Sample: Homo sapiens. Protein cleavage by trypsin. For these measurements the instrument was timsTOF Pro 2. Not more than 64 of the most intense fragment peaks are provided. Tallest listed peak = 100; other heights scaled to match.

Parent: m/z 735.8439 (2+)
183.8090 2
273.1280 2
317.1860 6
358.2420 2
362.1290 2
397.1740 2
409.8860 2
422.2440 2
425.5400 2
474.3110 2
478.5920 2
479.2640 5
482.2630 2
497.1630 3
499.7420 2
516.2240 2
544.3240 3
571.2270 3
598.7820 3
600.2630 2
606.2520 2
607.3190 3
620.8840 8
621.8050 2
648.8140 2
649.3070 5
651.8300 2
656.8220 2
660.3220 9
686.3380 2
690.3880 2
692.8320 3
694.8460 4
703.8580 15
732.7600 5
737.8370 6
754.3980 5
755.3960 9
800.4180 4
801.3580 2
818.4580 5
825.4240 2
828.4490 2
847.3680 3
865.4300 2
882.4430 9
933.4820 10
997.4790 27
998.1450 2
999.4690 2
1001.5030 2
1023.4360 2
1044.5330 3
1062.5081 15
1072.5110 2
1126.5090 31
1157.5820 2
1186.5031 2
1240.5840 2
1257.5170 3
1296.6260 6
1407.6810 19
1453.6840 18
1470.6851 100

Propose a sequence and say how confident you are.
SSGIEN[Deamidated]GAFQGM[Oxidation]KK
Posterior probability: 0.99

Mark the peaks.
1470.6851: prec+ | 1126.5090: y10+ | 997.4790: y9+ | 933.4820: y9-CH4SO+ | 882.4430: y8+ | 1296.6260: y12+ | 479.2640: y4+ | 754.3980: y6+ | 607.3190: y5+ | 571.2270: b6-H2O+ | 865.4300: y8-NH3+ | 648.8140: y12++ | 690.3880: y6-CH4SO+ | 358.2420: y3-CH4SO+ | 825.4240: y7+ | 422.2440: y3+

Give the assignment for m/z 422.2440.
m/z 422.2440 is labelled y3+, which refers to the last 3 residues (MKK), charge 1+.